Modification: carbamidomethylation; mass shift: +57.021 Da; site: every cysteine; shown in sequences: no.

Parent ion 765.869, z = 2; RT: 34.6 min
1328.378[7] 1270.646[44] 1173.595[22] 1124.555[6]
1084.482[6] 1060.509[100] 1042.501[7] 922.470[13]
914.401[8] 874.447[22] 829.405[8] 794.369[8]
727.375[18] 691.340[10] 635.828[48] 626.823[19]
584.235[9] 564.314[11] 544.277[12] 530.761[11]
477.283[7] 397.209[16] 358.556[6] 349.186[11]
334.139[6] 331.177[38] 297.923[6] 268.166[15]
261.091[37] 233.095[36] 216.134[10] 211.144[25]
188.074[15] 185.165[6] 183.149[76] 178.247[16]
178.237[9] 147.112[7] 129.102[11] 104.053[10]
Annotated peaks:
- y(1) +K, 147.112
- y(2) +W[+15.9949], 349.186
- y(3) +K, 477.283
- y(4) +S, 564.314
- y(5) +Y, 727.375
- y(6) +F, 874.447
- y(8) +GE, 1060.509
- y(8)++, 530.761
- y(9) +I, 1173.595
- y(10) +P, 1270.646
- y(10)++, 635.828
- b(2) +ME, 261.091
- y(1)-H2O, 129.102
- y(2)-H2O, 331.177
- y(8)-H2O, 1042.501
- y(10)-H2O++, 626.823
- y(11)-H2O++, 691.340
- a(2), 233.095
- internal PI-CO, 183.149
- internal PI, 211.144
- internal SK, 216.134
- internal PIG, 268.166
- internal GEF, 334.139
- internal EPIG, 397.209
- internal PIGEF, 544.277
- M immonium, 104.053
Top candidate: MEPIGEFYSKW[+15.9949]K
Conf.: 90%
Chemical formula: C72H103N15O20S | Bond coverage: 9 of 11 | Species: Prevotella intermedia | Precursor neutral mass: 1529.723 Da | Residues the ladder does not order: M1-E2, G5-E6

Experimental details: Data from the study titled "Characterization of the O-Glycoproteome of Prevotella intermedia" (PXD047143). Organism of origin: Prevotella intermedia ATCC 25611 = DSM 20706. Enzyme: trypsin. The fragmentation method was HCD, and the measurements were made on Orbitrap Fusion Lumos.